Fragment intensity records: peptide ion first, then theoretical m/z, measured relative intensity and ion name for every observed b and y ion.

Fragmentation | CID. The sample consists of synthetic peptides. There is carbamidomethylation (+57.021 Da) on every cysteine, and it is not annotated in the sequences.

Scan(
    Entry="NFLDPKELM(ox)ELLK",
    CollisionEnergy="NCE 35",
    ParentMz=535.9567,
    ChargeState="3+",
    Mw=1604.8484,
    peak_mz=np.array([260.197, 262.119, 325.183, 358.192, 373.281, 375.203, 381.725, 422.714, 446.246, 479.256, 490.230, 502.324, 510.294, 552.773, 558.820, 616.334, 649.359, 672.876, 673.837, 715.377, 730.379, 746.410, 762.443, 844.420, 891.486]),
    intensity=np.array([3, 4, 1, 12, 3, 1, 6, 3, 3, 6, 5, 5, 6, 2, 1, 49, 10, 100, 85, 12, 14, 3, 9, 4, 7]),
    assignment=["y2", "b2", "y5++", "b6++", "y3", "b3", "y6++", "b7++", "y7++", "b8++", "b4", "y4", "y8++", "b9++", "y9++", "y10++", "y5", "y11++", "b11++", "b6", "b12++", "y12++", "y6", "b7", "y7"]
)

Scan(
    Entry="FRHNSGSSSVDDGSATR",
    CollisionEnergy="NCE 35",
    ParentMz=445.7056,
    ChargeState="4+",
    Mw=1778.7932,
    peak_mz=np.array([246.132, 276.167, 303.646, 347.204, 353.837, 361.159, 392.179, 430.522, 434.236, 437.202, 478.540, 480.718, 491.257, 502.219, 530.252, 535.901, 544.916, 587.765, 606.284, 645.279, 673.790, 699.332, 721.311]),
    intensity=np.array([1, 4, 2, 9, 4, 6, 6, 6, 6, 100, 6, 16, 3, 1, 18, 1, 5, 6, 2, 4, 2, 1, 1]),
    assignment=["y5++", "y2", "y6++", "y3", "b10+++", "y7++", "b11+++", "b12+++", "y4", "b8++", "b14+++", "b9++", "y5", "b15+++", "b10++", "b16+++", "y16+++", "b11++", "y6", "b12++", "b13++", "b6", "y7"]
)

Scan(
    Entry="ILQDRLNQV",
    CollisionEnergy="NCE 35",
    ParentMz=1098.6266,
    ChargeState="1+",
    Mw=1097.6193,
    peak_mz=np.array([355.234, 470.261, 626.362, 629.373, 739.446, 744.400, 853.489, 872.458, 981.548, 985.543]),
    intensity=np.array([2, 2, 21, 100, 6, 7, 20, 4, 27, 3]),
    assignment=["b3", "b4", "b5", "y5", "b6", "y6", "b7", "y7", "b8", "y8"]
)

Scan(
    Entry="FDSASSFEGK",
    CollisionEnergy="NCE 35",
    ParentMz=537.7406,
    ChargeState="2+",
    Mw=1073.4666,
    peak_mz=np.array([204.134, 263.103, 333.177, 350.135, 406.693, 421.172, 480.245, 508.204, 567.277, 595.236, 654.309, 725.346, 742.304, 812.378, 871.347, 927.405, 928.368]),
    intensity=np.array([7, 45, 4, 11, 2, 6, 9, 4, 18, 1, 55, 19, 2, 100, 6, 10, 7]),
    assignment=["y2", "b2", "y3", "b3", "y8++", "b4", "y4", "b5", "y5", "b6", "y6", "y7", "b7", "y8", "b8", "y9", "b9"]
)

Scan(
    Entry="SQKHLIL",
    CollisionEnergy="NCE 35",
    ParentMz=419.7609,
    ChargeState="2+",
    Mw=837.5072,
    peak_mz=np.array([132.102, 216.098, 245.186, 297.672, 354.214, 358.270, 376.245, 481.252, 495.329, 594.336, 623.424, 707.420]),
    intensity=np.array([3, 11, 10, 9, 100, 1, 2, 2, 3, 30, 15, 12]),
    assignment=["y1", "b2", "y2", "b5++", "b6++", "y3", "y6++", "b4", "y4", "b5", "y5", "b6"]
)

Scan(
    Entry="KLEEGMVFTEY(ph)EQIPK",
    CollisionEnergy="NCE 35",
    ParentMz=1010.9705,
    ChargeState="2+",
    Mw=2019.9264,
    peak_mz=np.array([357.250, 371.229, 467.739, 485.308, 500.271, 518.263, 544.239, 557.293, 582.784, 614.351, 667.307, 688.333, 704.299, 732.828, 761.338, 768.820, 787.402, 825.860, 832.849, 857.380, 889.391, 890.381, 934.470, 937.918, 1035.518, 1087.471, 1164.561, 1234.539, 1333.608, 1407.590, 1464.648, 1521.670, 1536.633, 1650.712, 1664.691, 1777.775, 1779.755]),
    intensity=np.array([5, 11, 5, 5, 5, 2, 8, 5, 5, 8, 2, 18, 5, 6, 9, 14, 52, 4, 9, 30, 20, 9, 44, 62, 11, 50, 24, 82, 33, 12, 9, 29, 9, 8, 18, 100, 7]),
    assignment=["y3", "b3", "b8++", "y4", "b4", "b9++", "y8++", "b5", "b10++", "y5", "y10++", "b6", "b11++", "y11++", "y12++", "b12++", "b7", "y13++", "b13++", "y6", "b14++", "y14++", "b8", "b15++", "b9", "y8", "b10", "y9", "y10", "b11", "y11", "y12", "b12", "y13", "b13", "b14", "y14"]
)

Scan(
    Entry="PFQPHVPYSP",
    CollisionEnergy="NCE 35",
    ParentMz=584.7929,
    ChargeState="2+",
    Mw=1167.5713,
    peak_mz=np.array([203.103, 245.128, 350.177, 353.687, 366.166, 373.187, 398.703, 402.214, 462.732, 463.219, 470.240, 483.745, 527.261, 536.267, 562.287, 607.299, 699.346, 706.367, 796.399, 924.457, 966.483, 1053.515]),
    intensity=np.array([5, 47, 5, 5, 11, 32, 90, 11, 11, 95, 37, 11, 79, 47, 79, 11, 5, 100, 26, 16, 26, 32]),
    assignment=["y2", "b2", "y6++", "b6++", "y3", "b3", "y7++", "b7++", "y8++", "y4", "b4", "b8++", "b9++", "y9++", "y5", "b5", "y6", "b6", "y7", "y8", "b8", "b9"]
)

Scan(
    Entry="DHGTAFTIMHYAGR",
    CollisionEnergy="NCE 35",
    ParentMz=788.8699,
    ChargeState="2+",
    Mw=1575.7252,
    peak_mz=np.array([232.140, 253.093, 303.178, 310.115, 365.661, 411.162, 466.241, 474.740, 482.199, 548.274, 583.792, 603.300, 629.268, 634.316, 637.785, 662.827, 673.303, 701.814, 730.315, 731.356, 734.340, 843.400, 847.424, 948.472, 974.440, 1095.540, 1111.499, 1166.578, 1267.625, 1274.562, 1324.647, 1345.599, 1402.621]),
    intensity=np.array([1, 17, 6, 6, 1, 6, 21, 2, 11, 2, 2, 30, 19, 4, 3, 46, 1, 2, 12, 100, 46, 13, 22, 36, 19, 45, 14, 23, 15, 8, 34, 6, 2]),
    assignment=["y2", "b2", "y3", "b3", "b7++", "b4", "y4", "y8++", "b5", "y9++", "y10++", "y5", "b6", "y11++", "b11++", "y12++", "b12++", "b13++", "b7", "y13++", "y6", "b8", "y7", "y8", "b9", "y9", "b10", "y10", "y11", "b11", "y12", "b12", "b13"]
)

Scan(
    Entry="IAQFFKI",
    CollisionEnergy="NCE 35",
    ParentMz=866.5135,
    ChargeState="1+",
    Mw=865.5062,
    peak_mz=np.array([260.197, 313.187, 407.265, 460.255, 554.334, 607.324, 682.392, 735.419, 753.429]),
    intensity=np.array([6, 19, 17, 36, 22, 100, 16, 42, 33]),
    assignment=["y2", "b3", "y3", "b4", "y4", "b5", "y5", "b6", "y6"]
)

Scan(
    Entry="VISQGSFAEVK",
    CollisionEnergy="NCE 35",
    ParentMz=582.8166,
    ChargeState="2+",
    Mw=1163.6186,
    peak_mz=np.array([213.160, 246.181, 297.168, 300.192, 340.684, 375.224, 428.250, 433.224, 446.261, 476.740, 485.272, 533.282, 572.304, 593.329, 680.361, 719.372, 737.383, 790.409, 865.441, 919.452, 952.473, 1018.520, 1065.557]),
    intensity=np.array([18, 6, 1, 7, 1, 5, 46, 2, 11, 42, 4, 12, 6, 4, 10, 3, 29, 4, 11, 6, 100, 9, 1]),
    assignment=["b2", "y2", "y5++", "b3", "y6++", "y3", "b4", "y8++", "y4", "y9++", "b5", "y10++", "b6", "y5", "y6", "b7", "y7", "b8", "y8", "b9", "y9", "b10", "y10"]
)

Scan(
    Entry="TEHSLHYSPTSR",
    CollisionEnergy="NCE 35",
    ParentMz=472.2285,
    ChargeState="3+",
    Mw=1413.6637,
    peak_mz=np.array([175.119, 231.098, 262.151, 274.145, 353.169, 355.677, 363.199, 368.156, 424.206, 434.701, 455.188, 460.251, 478.217, 480.749, 524.265, 526.743, 547.283, 568.273, 577.267, 592.794, 620.783, 657.315, 705.331, 710.347, 847.406, 955.427, 960.490]),
    intensity=np.array([3, 24, 2, 3, 36, 7, 16, 7, 12, 45, 18, 100, 11, 2, 29, 2, 50, 5, 4, 76, 2, 6, 18, 31, 4, 2, 2]),
    assignment=["y1", "b2", "y2", "y5++", "b6++", "y6++", "y3", "b3", "y7++", "b7++", "b4", "y4", "b8++", "y8++", "y9++", "b9++", "y5", "b5", "b10++", "y10++", "b11++", "y11++", "b6", "y6", "y7", "b8", "y8"]
)

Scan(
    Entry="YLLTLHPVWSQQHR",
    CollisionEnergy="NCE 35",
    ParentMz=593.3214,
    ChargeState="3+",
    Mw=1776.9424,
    peak_mz=np.array([277.155, 390.239, 491.286, 519.267, 587.797, 644.339, 694.863, 741.429, 751.405, 807.947, 1037.528]),
    intensity=np.array([10, 1, 1, 4, 3, 6, 25, 1, 100, 5, 1]),
    assignment=["b2", "b3", "b4", "y8++", "y9++", "y10++", "y11++", "b6", "y12++", "y13++", "y8"]
)

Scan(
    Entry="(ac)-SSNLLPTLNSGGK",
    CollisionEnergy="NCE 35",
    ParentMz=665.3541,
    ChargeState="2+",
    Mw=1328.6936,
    peak_mz=np.array([331.125, 348.188, 444.209, 462.231, 500.295, 557.293, 575.315, 600.833, 654.346, 676.362, 755.393, 773.415, 868.477, 886.499, 999.583, 1183.595]),
    intensity=np.array([6, 1, 38, 4, 1, 45, 2, 9, 2, 1, 3, 100, 3, 24, 1, 2]),
    assignment=["b3", "y4", "b4", "y5", "y10++", "b5", "y6", "y12++", "b6", "y7", "b7", "y8", "b8", "y9", "y10", "b12"]
)